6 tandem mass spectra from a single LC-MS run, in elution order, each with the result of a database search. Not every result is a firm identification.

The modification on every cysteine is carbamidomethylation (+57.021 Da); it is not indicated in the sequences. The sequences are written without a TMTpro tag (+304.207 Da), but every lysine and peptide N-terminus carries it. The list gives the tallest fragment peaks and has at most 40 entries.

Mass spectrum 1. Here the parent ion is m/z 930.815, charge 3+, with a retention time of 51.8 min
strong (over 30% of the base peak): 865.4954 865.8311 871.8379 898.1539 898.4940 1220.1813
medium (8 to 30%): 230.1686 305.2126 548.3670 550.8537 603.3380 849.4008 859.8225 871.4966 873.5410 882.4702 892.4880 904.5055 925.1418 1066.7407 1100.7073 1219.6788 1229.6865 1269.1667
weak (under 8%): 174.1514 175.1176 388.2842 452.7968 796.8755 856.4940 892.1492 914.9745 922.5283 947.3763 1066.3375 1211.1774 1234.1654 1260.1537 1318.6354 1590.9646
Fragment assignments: 305.2126 tag ion | 452.7968 y5 2+ | 548.3670 y2 | 550.8537 y7 2+ | 603.3380 b3-H3PO4 | 796.8755 b9-H3PO4 2+ | 849.4008 b5-H3PO4 | 873.5410 y11-H3PO4 2+ | 898.1539 prec-H3PO4 3+ | 898.4940 prec-H3PO4 3+ M+1 | 922.5283 y11 2+ | 925.1418 prec-NH3 3+ | 947.3763 b5 | 1100.7073 y7
Putative IDs:
1) T[Phospho]NTMN[Deamidated]GS[Phospho]KSPVISRPK | leaning, 80%
2) something else | doubtful, 20%

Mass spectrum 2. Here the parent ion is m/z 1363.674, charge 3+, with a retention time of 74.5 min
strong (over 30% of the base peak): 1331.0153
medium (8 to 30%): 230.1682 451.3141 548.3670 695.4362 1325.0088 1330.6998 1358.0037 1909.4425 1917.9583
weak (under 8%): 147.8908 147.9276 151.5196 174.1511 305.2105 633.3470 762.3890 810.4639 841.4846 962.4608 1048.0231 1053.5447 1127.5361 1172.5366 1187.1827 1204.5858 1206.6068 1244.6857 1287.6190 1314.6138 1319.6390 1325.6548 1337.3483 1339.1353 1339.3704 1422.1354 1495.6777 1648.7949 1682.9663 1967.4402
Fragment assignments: 305.2105 tag ion | 451.3141 y1 | 548.3670 y2 | 633.3470 b4 | 695.4362 y3 | 762.3890 b5 | 810.4639 y4 | 841.4846 y9 2+ | 962.4608 b7 | 1053.5447 y6 | 1204.5858 b9
Putative IDs:
1) GAAEEAELEDS[Phospho]DDEEKPVKQDDFPK selected as M+1 | fairly confident, 85%
2) something else | doubtful, 15%
Modifications: phosphorylation on S11 | Formula: C149[13C]28H280N33[15N]8O65P | Matched intensity: 21% | Protein: Tuftelin-interacting protein 11 (TFIP11, Q9UBB9)

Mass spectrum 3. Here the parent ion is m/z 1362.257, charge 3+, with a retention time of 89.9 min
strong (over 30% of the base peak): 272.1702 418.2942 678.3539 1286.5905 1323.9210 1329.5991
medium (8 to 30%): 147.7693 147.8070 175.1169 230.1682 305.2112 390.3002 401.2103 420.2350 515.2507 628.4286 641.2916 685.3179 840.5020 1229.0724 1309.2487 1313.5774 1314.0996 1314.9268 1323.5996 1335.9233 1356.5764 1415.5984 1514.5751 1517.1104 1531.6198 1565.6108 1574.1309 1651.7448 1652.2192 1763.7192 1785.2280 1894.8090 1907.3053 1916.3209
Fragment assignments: 175.1169 y1 | 305.2112 tag ion | 390.3002 a1 | 401.2103 y3 | 418.2942 b1 | 515.2507 y5 | 628.4286 b3 | 678.3539 b9 2+ | 685.3179 y7-H3PO4 | 840.5020 b5 | 1415.5984 y14-H3PO4 | 1785.2280 b29 2+
Putative IDs:
1) LPLPDDREDGELEEGELEDDGAEETQDTS[Phospho]GGPER selected as M+1 | leaning, 75%
2) LPLPDDREDGELEEGELEDDGAEETQDT[Phospho]SGGPER selected as M+1 | doubtful, 15%
The doubt is over which residue is modified.

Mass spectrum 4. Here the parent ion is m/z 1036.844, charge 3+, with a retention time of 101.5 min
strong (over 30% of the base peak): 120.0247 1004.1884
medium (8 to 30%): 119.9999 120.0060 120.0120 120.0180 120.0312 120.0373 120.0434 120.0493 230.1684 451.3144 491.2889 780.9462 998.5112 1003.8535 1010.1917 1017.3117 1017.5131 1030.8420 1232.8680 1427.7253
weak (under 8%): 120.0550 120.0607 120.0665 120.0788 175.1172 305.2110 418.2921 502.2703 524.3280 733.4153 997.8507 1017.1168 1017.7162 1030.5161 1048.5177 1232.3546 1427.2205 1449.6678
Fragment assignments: 175.1172 y1 | 305.2110 tag ion | 491.2889 b1 | 502.2703 y5 | 524.3280 y7 2+ | 733.4153 b3 | 780.9462 y12 2+ | 1003.8535 prec-H3PO4 3+ | 1004.1884 prec-H3PO4 3+ M+1 | 1030.5161 y17 2+ | 1030.8420 prec-NH3 3+ | 1048.5177 b6 | 1449.6678 b11-H3PO4
Putative IDs:
1) WLEEADSSTGS[Phospho]PTSIDKIAAQGR selected as M+1 | tentative, 55%
2) WLEEADS[Phospho]STGSPTSIDKIAAQGR selected as M+1 | doubtful, 15%
3) WLEEADSS[Phospho]TGSPTSIDKIAAQGR selected as M+1 | doubtful, 15%
4) WLEEADSST[Phospho]GSPTSIDKIAAQGR selected as M+1 | doubtful, 5%
The doubt is over which residue is modified.

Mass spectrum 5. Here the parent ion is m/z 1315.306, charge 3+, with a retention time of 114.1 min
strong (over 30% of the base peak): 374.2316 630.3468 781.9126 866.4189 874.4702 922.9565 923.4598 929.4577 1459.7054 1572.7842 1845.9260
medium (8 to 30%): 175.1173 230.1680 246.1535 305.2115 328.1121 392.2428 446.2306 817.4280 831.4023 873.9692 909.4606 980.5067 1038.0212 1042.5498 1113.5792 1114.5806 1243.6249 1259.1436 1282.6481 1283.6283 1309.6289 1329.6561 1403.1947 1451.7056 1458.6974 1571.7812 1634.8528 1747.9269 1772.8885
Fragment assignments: 175.1173 y1 | 246.1535 y2 | 305.2115 tag ion | 328.1121 int. PDD | 392.2428 b1 | 446.2306 y4 | 630.3468 y6 | 781.9126 b10-H3PO4 2+ | 817.4280 b11-H3PO4 2+ | 866.4189 b11 2+ | 873.9692 b12-H3PO4 2+ | 874.4702 b12-H3PO4 2+ M+1 | 922.9565 b12 2+ | 923.4598 b12 2+ M+1 | 929.4577 y9 | 1042.5498 y10 | 1113.5792 y11 | 1114.5806 y11 M+1 | 1329.6561 y13 | 1458.6974 y14 | 1459.7054 y14 M+1 | 1571.7812 y15 | 1572.7842 y15 M+1
Putative IDs:
1) SPGKAEAES[Phospho]DALPDDTVIESEALPSDIAAEAR selected as M+1 | leaning, 65%
2) S[Phospho]PGKAEAESDALPDDTVIESEALPSDIAAEAR selected as M+1 | doubtful, 25%
The doubt is over which residue is modified.
Protein: ATP-dependent RNA helicase DDX24 (DDX24, Q9GZR7)

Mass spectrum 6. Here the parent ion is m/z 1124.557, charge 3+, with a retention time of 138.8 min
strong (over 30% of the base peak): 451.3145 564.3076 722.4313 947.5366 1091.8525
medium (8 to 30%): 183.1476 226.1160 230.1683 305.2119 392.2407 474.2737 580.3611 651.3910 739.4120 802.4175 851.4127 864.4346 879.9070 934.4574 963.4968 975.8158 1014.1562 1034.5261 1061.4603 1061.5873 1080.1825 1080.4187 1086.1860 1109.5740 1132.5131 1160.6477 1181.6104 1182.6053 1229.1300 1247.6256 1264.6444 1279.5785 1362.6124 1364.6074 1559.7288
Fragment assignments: 226.1160 int. PQ | 305.2119 tag ion | 392.2407 b1 | 451.3145 y1 | 474.2737 y6 2+ | 580.3611 y2 | 651.3910 y3 | 722.4313 y4 | 864.4346 b7-H3PO4 | 947.5366 y6 | 963.4968 b8-H3PO4 | 1034.5261 b9-H3PO4 | 1061.4603 b8 | 1061.5873 y7 | 1132.5131 b9 | 1160.6477 y8 | 1181.6104 b10-H3PO4 | 1182.6053 b10-H3PO4 M+1 | 1279.5785 b10 | 1362.6124 b11-H3PO4
Putative IDs:
1) SSGTAS[Phospho]SVAFT[Phospho]PLQGLEIVNPQAAEK selected as M+1 | doubtful, 35%
2) SS[Phospho]GTASSVAFT[Phospho]PLQGLEIVNPQAAEK selected as M+1 | doubtful, 25%
3) SSGTASS[Phospho]VAFT[Phospho]PLQGLEIVNPQAAEK selected as M+1 | doubtful, 15%
4) SSGT[Phospho]ASSVAFT[Phospho]PLQGLEIVNPQAAEK selected as M+1 | doubtful, 15%
The doubt is over which residue is modified.

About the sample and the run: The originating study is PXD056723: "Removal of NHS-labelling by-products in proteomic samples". Species listed for the study: Homo sapiens and Bos taurus. Conditions of this sample: strain: Expi293; material: cell line tryptic peptides; treatment: pooled quench conditions; extract: phosphopeptide enriched (Zr IMAC); pooled channels: Tris, hydroxylamine, methylamine quench. Digestion: trypsin. Tandem mass spectra were obtained on Orbitrap Ascend by means of HCD fragmentation.